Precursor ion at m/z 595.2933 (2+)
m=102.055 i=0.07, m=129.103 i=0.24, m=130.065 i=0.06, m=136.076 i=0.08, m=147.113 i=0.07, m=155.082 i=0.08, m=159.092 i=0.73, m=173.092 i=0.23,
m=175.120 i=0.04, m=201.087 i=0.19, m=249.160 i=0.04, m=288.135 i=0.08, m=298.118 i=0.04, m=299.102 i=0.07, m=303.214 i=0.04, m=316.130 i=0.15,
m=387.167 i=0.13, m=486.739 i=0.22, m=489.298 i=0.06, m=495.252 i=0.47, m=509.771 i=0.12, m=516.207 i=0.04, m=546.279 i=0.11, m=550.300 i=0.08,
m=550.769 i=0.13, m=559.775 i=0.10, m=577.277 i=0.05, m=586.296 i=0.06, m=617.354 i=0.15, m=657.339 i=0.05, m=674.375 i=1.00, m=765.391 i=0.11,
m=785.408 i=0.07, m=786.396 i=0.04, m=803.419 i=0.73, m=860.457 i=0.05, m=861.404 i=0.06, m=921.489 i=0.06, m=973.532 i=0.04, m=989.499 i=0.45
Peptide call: AEWEGGAWRK
Confidence in the match: 99%
Molecular formula: C54H76N16O15
Monoisotopic mass: 1188.5676 Da
Precursor error: +3.7 ppm
Backbone bonds with an ion: 8 of 9
Protein: 3-dehydroquinate dehydratase (aroD, Q6LXF7)
Protein positions: 57-66
Observed mass: 1188.572 Da
Identified fragments: 674.375 y6, 803.419 y7, 159.092 immonium W, 495.252 y8^2, 989.499 y8, 129.103 y1-H2O, 173.092 a2, 486.739 y8-NH3^2, 201.087 b2, 316.130 internal-EW, 617.354 y5, 387.167 b3, 550.769 y9-H2O^2, 559.775 y9^2, 288.135 internal-EW-CO, 785.408 y7-H2O, 102.055 immonium E, 147.113 y1, 489.298 y3, 516.207 b4, 303.214 y2, 298.118 internal-EW-H2O, 786.396 y7-NH3

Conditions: The study's record names Nitratidesulfovibrio vulgaris str. Hildenborough and Methanococcus maripaludis S2. Digestion protease: trypsin. Spectra were recorded on Orbitrap Exploris 480 using HCD fragmentation.